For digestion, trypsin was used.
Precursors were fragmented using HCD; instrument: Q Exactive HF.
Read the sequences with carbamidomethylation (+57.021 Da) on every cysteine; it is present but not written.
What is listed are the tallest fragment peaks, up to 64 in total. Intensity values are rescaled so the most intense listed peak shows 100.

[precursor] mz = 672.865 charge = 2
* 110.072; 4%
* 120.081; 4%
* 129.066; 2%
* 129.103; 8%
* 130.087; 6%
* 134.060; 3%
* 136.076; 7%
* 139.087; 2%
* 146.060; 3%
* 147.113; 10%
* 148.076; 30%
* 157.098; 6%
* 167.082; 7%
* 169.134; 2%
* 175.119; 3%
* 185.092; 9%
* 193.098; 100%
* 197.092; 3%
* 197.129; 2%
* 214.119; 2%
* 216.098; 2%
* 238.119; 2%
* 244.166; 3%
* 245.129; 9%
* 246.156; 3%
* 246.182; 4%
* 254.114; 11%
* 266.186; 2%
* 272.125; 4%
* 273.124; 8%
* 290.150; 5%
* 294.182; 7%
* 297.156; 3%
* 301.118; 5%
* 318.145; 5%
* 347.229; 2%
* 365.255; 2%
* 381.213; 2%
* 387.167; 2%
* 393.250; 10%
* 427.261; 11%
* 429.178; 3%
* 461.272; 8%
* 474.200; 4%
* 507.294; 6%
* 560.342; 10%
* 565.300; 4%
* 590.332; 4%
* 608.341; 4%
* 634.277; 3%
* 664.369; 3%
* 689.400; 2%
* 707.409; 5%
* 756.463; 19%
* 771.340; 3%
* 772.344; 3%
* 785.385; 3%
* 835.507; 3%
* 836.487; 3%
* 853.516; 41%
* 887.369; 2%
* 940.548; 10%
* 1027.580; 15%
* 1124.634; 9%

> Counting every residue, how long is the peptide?
Length: 13 residues.

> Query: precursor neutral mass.
It comes to 1343.715 Da, via (m/z − 1.00728) × 2.

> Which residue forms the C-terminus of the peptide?
Lysine [K].

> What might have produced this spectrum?
GYPSSPPVVNTVK
Estimated probability: 99%
Other possibilities: none

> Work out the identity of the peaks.
y1-H2O = 129.103, y1-NH3 = 130.087, immonium Y = 136.076, y1 = 147.113, PS-CO internal = 157.098, PS-H2O internal = 167.082, PV-CO internal = 169.134, PS internal = 185.092, a2 = 193.098, PV internal = 197.129, VN internal = 214.119, NT internal = 216.098, y2 = 246.182, PSS-H2O internal = 254.114, PSS internal = 272.125, a3 = 290.150, PPV internal = 294.182, b3 = 318.145, y3 = 347.229, SPPV internal = 381.213, b4-H2O = 387.167, PPVV internal = 393.250, y8 2+ = 427.261, y4 = 461.272, b5-H2O = 474.200, PPVVN internal = 507.294, y5 = 560.342, PSSPPV internal = 565.300, PPVVNT internal = 608.341, y7 = 756.463, b8 = 785.385, y8-H2O = 835.507, y8-NH3 = 836.487, y8 = 853.516, y9 = 940.548, y10 = 1027.580, y11 = 1124.634

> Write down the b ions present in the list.
b3 and b8.

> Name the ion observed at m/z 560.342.
m/z 560.342 is labelled y5, which refers to the last 5 residues (VNTVK), charge 1+.

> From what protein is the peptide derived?
Carboxylesterase 1D (Ces1d, Q8VCT4), residues 18 to 30.